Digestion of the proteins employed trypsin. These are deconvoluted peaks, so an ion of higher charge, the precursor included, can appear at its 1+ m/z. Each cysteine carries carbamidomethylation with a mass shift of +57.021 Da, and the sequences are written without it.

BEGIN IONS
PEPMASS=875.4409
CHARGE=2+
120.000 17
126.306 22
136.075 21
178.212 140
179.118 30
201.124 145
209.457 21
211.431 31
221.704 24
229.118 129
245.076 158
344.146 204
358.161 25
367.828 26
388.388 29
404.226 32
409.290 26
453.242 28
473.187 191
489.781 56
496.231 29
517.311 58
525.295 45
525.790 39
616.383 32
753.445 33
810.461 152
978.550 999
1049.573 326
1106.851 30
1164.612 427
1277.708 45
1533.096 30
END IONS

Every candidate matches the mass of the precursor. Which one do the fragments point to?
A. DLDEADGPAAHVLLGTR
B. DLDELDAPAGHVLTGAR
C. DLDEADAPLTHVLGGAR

Final answer: B, DLDELDAPAGHVLTGAR. b and y ions matched: 4 for A, 14 for B and 5 for C.

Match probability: 99%
Fragment assignments: 201.124 a2; 229.118 b2; 245.076 internal DE; 344.146 b3; 358.161 internal LDE; 404.226 y4; 473.187 b4; 489.781 y10++; 517.311 y5; 525.295 y11++; 616.383 y6; 753.445 y7; 810.461 y8; 978.550 y10; 1049.573 y11; 1164.612 y12; 1277.708 y13